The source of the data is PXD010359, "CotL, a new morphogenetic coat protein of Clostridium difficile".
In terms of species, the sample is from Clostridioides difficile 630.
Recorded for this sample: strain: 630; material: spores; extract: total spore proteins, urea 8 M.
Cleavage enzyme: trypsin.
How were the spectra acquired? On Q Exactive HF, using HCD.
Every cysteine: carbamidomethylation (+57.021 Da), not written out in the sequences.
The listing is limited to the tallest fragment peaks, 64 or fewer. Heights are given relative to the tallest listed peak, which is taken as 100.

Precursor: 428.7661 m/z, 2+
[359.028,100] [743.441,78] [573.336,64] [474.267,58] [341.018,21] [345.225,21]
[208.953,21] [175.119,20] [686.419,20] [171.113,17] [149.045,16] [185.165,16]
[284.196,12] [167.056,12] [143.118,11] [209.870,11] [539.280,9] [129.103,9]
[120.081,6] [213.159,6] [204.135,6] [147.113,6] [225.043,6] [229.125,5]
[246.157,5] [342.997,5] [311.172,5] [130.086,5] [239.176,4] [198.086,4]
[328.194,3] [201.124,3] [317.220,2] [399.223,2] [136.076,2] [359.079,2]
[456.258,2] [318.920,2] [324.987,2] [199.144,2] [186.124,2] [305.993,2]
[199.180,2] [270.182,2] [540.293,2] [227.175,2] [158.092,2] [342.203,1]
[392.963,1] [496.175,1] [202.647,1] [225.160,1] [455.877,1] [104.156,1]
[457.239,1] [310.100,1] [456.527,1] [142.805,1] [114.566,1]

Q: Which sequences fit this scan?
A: LGLVEVAR
Reliability: 0.99
Other possibilities: -

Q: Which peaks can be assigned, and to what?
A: 175.119 is y1 +R | 246.157 is y2 +A | 345.225 is y3 +V | 474.267 is y4 +E | 573.336 is y5 +V | 686.419 is y6 +L | 743.441 is y7 +G | 171.113 is b2 +LG | 284.196 is b3 +L | 158.092 is y1-NH3 | 456.258 is y4-H2O | 457.239 is y4-NH3 | 143.118 is a2 | 185.165 is LV-CO internal | 213.159 is LV internal | 270.182 is GLV internal | 342.203 is LVE internal | 399.223 is GLVE internal